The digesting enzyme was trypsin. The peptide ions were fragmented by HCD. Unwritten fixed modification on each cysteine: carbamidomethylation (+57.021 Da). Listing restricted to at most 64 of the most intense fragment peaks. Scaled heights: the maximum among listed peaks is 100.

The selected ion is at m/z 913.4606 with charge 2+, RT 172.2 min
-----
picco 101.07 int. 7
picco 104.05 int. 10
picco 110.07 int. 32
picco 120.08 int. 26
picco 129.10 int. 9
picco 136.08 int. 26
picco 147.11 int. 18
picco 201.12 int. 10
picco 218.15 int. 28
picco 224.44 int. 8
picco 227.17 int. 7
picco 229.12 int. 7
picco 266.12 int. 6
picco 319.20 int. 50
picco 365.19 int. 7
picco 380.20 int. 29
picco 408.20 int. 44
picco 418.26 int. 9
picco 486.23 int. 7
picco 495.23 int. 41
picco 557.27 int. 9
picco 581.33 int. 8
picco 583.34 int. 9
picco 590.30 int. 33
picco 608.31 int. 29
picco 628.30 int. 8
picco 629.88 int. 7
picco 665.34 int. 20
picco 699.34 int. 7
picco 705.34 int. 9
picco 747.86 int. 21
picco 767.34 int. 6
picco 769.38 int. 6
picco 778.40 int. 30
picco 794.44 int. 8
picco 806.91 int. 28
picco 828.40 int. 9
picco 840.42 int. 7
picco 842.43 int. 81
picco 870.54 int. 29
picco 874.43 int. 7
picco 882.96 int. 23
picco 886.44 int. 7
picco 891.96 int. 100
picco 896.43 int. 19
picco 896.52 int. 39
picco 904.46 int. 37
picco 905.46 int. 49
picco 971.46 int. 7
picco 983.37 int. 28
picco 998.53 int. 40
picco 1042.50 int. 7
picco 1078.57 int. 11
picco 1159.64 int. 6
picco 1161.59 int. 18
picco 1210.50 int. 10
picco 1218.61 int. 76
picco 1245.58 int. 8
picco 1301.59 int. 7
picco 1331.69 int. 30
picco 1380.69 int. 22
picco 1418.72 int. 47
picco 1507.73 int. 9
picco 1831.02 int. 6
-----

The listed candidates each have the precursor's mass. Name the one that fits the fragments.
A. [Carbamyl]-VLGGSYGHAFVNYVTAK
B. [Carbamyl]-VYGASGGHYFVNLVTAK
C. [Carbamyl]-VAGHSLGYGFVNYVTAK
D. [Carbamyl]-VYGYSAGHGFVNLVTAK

The answer is C. Match counts for b and y ions: 10 for A, 7 for B, 20 for C and 7 for D.

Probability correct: 99%
Assignments:
* 110.07 = immonium H
* 120.08 = immonium F
* 129.10 = y_1-H2O
* 136.08 = immonium Y
* 147.11 = y_1
* 201.12 = y_2-NH3
* 218.15 = y_2
* 266.12 = AGH internal
* 319.20 = y_3
* 380.20 = a_4
* 408.20 = b_4
* 418.26 = y_4
* 495.23 = b_5
* 581.33 = y_5
* 590.30 = b_6-H2O
* 608.31 = b_6
* 665.34 = b_7
* 778.40 = y_14++
* 794.44 = y_7
* 806.91 = y_15++
* 828.40 = b_8
* 842.43 = y_16++
* 904.46 = prec-H2O++
* 998.53 = y_9
* 1161.59 = y_10
* 1218.61 = y_11
* 1331.69 = y_12
* 1418.72 = y_13
* 1507.73 = b_14